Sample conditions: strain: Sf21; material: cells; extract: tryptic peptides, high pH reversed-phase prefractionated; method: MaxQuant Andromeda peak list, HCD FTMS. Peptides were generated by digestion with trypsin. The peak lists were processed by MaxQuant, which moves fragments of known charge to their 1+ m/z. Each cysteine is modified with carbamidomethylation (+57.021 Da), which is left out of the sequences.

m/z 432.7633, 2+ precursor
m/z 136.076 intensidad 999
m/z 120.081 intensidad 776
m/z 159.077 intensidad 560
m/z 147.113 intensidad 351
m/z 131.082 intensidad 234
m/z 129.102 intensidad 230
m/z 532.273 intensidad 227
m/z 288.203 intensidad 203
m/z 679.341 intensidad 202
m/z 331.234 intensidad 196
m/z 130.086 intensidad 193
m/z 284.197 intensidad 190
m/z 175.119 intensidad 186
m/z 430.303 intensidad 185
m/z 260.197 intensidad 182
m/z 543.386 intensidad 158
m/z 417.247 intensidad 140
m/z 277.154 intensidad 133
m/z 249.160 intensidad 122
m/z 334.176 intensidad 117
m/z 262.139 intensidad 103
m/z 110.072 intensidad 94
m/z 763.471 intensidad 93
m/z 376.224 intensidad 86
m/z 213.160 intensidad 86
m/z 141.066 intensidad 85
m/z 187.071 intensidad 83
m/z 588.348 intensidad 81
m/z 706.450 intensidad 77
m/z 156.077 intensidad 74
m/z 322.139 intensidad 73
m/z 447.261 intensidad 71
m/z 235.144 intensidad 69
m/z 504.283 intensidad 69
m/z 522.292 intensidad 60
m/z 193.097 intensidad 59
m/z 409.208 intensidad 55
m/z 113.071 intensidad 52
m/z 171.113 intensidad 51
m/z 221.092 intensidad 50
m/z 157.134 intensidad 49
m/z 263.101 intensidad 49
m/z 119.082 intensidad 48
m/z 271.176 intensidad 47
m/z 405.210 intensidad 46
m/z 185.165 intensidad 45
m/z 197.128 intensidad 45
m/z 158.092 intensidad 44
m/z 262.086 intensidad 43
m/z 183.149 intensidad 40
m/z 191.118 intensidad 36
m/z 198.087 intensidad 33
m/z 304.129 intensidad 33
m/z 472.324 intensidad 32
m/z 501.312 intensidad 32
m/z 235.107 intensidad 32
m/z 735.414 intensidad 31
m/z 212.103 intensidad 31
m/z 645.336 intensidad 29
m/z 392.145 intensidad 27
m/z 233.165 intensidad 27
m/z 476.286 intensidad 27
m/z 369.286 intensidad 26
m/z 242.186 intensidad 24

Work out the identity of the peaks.
147.113 = y1 +K, 260.197 = y2 +I, 331.234 = y3 +A, 430.303 = y4 +V, 543.386 = y5 +L, 706.450 = y6 +Y, 763.471 = y7 +G, 159.077 = b2 +TG, 322.139 = b3 +Y, 129.102 = y1-H2O, 130.086 = y1-NH3, 242.186 = y2-H2O, 141.066 = b2-H2O, 304.129 = b3-H2O, 131.082 = a2, 171.113 = internal VA, 185.165 = internal LV-CO, 193.097 = internal GY-CO, 213.160 = internal LV, 221.092 = internal GY, 249.160 = internal YL-CO, 277.154 = internal YL, 284.197 = internal LVA, 334.176 = internal GYL, 376.224 = internal YLV, 447.261 = internal YLVA, 136.076 = imm(Y)

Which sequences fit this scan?
- TGYLVAIK - 99%

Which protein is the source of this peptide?
Aurora kinase (LOC118278036, A0A9R0DH09, Spodoptera frugiperda), residues 53 to 60 (shared; other genes: 1).